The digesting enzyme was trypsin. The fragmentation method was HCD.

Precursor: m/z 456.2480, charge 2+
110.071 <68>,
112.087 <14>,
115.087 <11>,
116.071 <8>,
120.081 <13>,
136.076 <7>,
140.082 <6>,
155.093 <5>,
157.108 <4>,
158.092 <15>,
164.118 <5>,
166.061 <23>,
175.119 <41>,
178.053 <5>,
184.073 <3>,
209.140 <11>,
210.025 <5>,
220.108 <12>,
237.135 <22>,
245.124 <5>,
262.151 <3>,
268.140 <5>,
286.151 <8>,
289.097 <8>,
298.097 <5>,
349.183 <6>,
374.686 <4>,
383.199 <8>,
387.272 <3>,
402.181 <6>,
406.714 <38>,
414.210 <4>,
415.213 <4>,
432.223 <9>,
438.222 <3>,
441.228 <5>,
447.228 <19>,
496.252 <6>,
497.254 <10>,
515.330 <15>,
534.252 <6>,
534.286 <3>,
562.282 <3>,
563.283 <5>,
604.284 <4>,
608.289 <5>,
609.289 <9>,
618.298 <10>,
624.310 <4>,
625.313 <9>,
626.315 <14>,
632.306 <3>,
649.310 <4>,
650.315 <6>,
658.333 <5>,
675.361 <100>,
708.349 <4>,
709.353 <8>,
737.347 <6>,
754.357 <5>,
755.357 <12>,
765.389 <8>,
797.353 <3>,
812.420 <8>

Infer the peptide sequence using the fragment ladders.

Converting the precursor at m/z 456.2480 (2+) to neutral mass gives 910.481 Da.

The y series is read from the C-terminus and starts from water plus a proton (19.018):
y1 175.119: +156.101 = R
y3 387.272: +212.153 = tentatively L/I + V, order unknown
y4 515.330: +128.058 = Q
y5 675.361: +160.031 = C(+57.02)
y6 812.420: +137.059 = H
From the end of the y ladder to the whole peptide (MH+): 99.07 = V

From these steps alone: VHC[+57.0215]Q<gap 212.153>R.

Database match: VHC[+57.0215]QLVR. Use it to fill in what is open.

212.153 = LV (calculated 212.152)
Whole peptide: calculated 910.481 Da, measured 910.481.

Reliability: firm, 98%
Interpreted peaks: 110.071 Imm-H | 112.087 Imm-R-NH3 | 157.108 y1-H2O | 158.092 y1-NH3 | 175.119 y1 | 209.140 a2 | 237.135 b2 | 289.097 int(C[+57.0215]Q) | 298.097 int(HC[+57.0215]) | 387.272 y3 | 402.181 int(C[+57.0215]QL) | 406.714 y6²⁺ | 515.330 y4 | 658.333 y5-NH3 | 675.361 y5 | 812.420 y6